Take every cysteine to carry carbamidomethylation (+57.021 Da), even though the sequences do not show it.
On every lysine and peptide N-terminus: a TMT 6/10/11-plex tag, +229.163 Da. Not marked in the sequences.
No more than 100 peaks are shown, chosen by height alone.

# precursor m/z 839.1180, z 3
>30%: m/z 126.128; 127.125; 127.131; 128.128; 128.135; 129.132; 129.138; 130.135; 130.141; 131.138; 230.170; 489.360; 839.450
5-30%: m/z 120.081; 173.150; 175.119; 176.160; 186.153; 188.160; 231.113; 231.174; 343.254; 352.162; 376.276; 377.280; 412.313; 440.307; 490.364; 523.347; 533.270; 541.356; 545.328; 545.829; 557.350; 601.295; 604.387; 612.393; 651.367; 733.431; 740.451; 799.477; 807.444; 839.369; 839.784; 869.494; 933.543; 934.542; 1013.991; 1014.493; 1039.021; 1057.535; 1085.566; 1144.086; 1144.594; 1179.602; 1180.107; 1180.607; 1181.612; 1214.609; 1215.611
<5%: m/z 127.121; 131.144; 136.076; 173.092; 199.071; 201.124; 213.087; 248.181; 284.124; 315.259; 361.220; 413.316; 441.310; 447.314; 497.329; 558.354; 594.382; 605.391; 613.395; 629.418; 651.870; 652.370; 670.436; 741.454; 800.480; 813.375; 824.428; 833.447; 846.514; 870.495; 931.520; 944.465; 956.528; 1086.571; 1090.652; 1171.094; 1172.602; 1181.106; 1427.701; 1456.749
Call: PLTAQESEEPDRSLEDIK
Posterior probability: 99%
Mods: only the fixed ones; Elemental formula: C102[13C]8H181N25[15N]2O39; Theoretical neutral mass: 2514.3219 Da; Error: +4.1 ppm; Cleavages seen: 15 of 17; From protein: High affinity cAMP-specific and IBMX-insensitive 3',5'-cyclic phosphodiesterase 8A (Pde8a, O88502); Protein positions: 682-699; Protein's organism: Mus musculus; Stretches of unproven order: P1-L2, P10-D11
Peak labels:
ion	m/z
y1	376.276
y2	489.360
y3	604.387
y4	733.431
y5	846.514
y6	933.543
y7^2	545.328
y9^2	651.367
b2	440.307
b3	541.356
b4	612.393
b5	740.451
b6	869.494
b7	956.528
b8	1085.566
b9	1214.609
b16^2	1013.991
b3-H2O	523.347
b4-H2O	594.382
a2	412.313
precursor-NH3^3	833.447
whole tag	230.170
reporter ion	126.128
reporter ion	127.121
reporter ion	127.125
reporter ion	127.131
reporter ion	128.128
reporter ion	128.135
reporter ion	129.132
reporter ion	129.138
reporter ion	130.135
reporter ion	130.141
reporter ion	131.138
reporter ion	131.144
whole tag isotope	231.174
y1 isotope	377.280
a2 isotope	413.316
b2 isotope	441.310
y2 isotope	490.364
y7^2 isotope	545.829
y3 isotope	605.391
b4 isotope	613.395
y9^2 isotope	651.870
y9^2 2nd isotope	652.370
b5 isotope	741.454
b6 isotope	870.495
y6 isotope	934.542
b16^2 isotope	1014.493
b8 isotope	1086.571
b9 isotope	1215.611

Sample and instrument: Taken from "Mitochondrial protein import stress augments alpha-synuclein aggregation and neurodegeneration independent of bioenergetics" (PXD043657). Sample: Mus musculus. Digested with trypsin. The instrument used was Orbitrap Fusion Lumos.